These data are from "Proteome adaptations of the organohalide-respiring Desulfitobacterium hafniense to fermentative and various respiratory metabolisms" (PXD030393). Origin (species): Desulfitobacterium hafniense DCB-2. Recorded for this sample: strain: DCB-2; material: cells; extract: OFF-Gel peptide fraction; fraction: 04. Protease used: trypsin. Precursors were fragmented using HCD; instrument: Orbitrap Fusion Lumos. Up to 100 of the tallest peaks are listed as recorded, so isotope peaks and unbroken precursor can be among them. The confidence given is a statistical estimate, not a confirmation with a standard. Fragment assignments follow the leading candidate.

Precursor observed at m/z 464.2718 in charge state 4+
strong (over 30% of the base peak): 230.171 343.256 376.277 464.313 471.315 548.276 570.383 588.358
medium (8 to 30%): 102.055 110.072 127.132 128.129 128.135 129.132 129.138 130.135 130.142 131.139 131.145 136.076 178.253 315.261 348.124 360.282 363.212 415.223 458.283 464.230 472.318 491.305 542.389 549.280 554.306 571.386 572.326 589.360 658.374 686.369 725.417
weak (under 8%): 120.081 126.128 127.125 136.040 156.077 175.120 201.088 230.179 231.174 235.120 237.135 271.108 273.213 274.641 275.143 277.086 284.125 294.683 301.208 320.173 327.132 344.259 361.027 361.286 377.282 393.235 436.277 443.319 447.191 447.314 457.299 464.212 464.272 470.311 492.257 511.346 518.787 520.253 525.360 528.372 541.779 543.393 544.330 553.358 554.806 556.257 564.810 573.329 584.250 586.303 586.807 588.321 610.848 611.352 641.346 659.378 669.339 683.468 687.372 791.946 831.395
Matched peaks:
102.055	E immonium
110.072	H immonium
126.128	reporter ion
127.125	reporter ion
127.132	reporter ion
128.129	reporter ion
128.135	reporter ion
129.132	reporter ion
129.138	reporter ion
130.135	reporter ion
130.142	reporter ion
131.139	reporter ion
131.145	reporter ion
201.088	internal AE
230.171	cleaved tag
231.174	cleaved tag 13C
235.120	internal HP
237.135	internal VH
277.086	internal EM[Oxidation]
294.683	y3++
315.261	a1
343.256	b1
344.259	b1 13C
348.124	internal AEM[Oxidation]
363.212	y4++
376.277	y1
377.282	y1 13C
443.319	a2
447.191	internal AEM[Oxidation]V
464.272	precursor++++
471.315	b2
472.318	b2 13C
491.305	y2
541.779	y7-H2O++
542.389	a3
543.393	a3 13C
553.358	b3-NH3
554.306	y8-CH4SO++
554.806	y8-CH4SO++ 13C
570.383	b3
571.386	b3 13C
586.303	y8++
586.807	y8++ 13C
588.358	y3
589.360	y3 13C
683.468	b4
725.417	y4
Rank 1: [TMT6plex]-LQVLAEM[Oxidation]VHPDK[TMT6plex]
Probability: 0.99
Alternative assignments: none
Mods: a TMT 6/10/11-plex tag on the N-terminus, oxidation on M7 and a TMT 6/10/11-plex tag on K12
Chemical formula: C77[13C]8H142N18[15N]2O23S
Precursor mass error: +5.1 ppm
Intensity explained: 59%
Protein match: Ribosome-binding ATPase YchF (ychF, B8G0J5)
Position in protein: 51-62
Precursor neutral mass: 1853.058 Da